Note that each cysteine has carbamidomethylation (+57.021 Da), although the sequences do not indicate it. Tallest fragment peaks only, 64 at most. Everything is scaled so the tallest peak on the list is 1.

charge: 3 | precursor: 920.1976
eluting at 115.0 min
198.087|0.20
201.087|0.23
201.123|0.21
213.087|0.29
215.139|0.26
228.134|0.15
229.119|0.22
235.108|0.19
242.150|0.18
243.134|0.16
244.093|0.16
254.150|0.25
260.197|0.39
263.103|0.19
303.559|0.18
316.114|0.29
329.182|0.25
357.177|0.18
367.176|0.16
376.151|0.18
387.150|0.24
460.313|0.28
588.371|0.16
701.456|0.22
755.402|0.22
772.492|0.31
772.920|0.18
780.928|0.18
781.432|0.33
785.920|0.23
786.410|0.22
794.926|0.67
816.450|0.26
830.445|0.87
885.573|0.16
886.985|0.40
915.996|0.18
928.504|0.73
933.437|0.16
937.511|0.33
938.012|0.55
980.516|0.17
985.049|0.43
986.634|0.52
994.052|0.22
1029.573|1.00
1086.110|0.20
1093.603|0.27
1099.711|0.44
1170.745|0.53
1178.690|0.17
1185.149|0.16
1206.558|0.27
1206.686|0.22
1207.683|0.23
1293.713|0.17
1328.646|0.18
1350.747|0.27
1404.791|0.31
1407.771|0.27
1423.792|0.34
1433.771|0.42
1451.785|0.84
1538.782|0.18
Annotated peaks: 260.197 is y2 | 460.313 is y4 | 588.371 is y5 | 701.456 is y6 | 772.492 is y7 | 885.573 is y8 | 986.634 is y9 | 1099.711 is y10 | 1170.745 is y11 | 201.087 is b2 | 316.114 is b3 | 387.150 is b4 | 755.402 is b7 | 980.516 is b9 | 1093.603 is b10 | 1206.686 is b11 | 1293.713 is b12 | 1350.747 is b13 | 1451.785 is b14 | 794.926 is b15^2+ | 830.445 is b16^2+ | 886.985 is b17^2+ | 937.511 is b18^2+ | 994.052 is b19^2+ | 1029.573 is b20^2+ | 1086.110 is b21^2+ | 1433.771 is b14-H2O | 785.920 is b15-H2O^2+ | 786.410 is b15-NH3^2+ | 928.504 is b18-H2O^2+ | 985.049 is b19-H2O^2+ | 1185.149 is b23-NH3^2+ | 1178.690 is a11 | 1423.792 is a14 | 201.123 is internal IS | 215.139 is internal IT | 242.150 is internal QI | 329.182 is internal LQS | 938.012 is b18^2+ iso1 | 1207.683 is b11 iso1
Matches:
- AEDAIVRPQIISGTHAITIALQSLLK - confident
Calculated monoisotopic mass: 2757.5753 Da; Matched intensity: 74%

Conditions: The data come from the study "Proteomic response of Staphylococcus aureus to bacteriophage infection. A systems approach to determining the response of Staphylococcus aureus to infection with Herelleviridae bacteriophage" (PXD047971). The origin of the sample is Staphylococcus aureus. Sample details: strain: SA191REV (sequence type 239); material: cells; medium: LB. Protease: trypsin. The peptides were measured on Q Exactive HF.